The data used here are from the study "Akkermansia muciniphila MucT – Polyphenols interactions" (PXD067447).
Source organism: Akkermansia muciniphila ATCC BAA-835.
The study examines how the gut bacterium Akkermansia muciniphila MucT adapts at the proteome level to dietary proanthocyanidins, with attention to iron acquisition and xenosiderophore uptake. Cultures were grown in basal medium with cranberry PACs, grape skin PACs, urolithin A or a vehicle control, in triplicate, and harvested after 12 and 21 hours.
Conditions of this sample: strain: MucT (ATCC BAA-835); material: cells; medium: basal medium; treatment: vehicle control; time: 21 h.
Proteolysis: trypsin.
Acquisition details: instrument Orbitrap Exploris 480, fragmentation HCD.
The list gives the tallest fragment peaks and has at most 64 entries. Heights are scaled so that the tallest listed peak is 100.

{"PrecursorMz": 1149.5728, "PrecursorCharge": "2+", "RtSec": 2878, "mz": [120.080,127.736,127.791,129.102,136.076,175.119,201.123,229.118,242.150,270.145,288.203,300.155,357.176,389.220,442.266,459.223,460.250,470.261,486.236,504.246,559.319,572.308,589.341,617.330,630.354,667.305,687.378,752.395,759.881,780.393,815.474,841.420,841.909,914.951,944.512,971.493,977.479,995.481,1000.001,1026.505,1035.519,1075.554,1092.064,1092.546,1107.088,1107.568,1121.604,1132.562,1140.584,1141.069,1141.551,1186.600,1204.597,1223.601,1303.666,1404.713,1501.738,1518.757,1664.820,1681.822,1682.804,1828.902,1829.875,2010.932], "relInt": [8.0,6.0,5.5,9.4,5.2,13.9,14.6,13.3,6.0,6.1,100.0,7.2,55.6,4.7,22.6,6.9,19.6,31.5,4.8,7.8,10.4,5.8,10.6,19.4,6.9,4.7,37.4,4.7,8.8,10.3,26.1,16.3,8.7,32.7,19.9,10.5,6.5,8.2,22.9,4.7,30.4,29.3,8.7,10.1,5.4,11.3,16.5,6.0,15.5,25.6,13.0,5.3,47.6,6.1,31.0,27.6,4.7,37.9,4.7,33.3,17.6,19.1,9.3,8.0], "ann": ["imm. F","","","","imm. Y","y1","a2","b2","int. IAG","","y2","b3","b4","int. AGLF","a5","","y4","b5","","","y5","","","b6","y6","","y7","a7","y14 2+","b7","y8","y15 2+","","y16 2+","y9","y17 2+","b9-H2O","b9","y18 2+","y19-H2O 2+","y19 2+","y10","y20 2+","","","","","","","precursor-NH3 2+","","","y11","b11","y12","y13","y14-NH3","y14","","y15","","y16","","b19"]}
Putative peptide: DIAGLFYNTVEMEKGAVGDIR
Estimated confidence: 0.99
Modified residues: none | Share of listed intensity explained: 82% | Cleavages seen: 19 of 20 | From protein: RNA helicase (Amuc_0452, B2UNH8) | Residues: 484-504 | Organism: Akkermansia muciniphila | Measured neutral mass: 2297.131 Da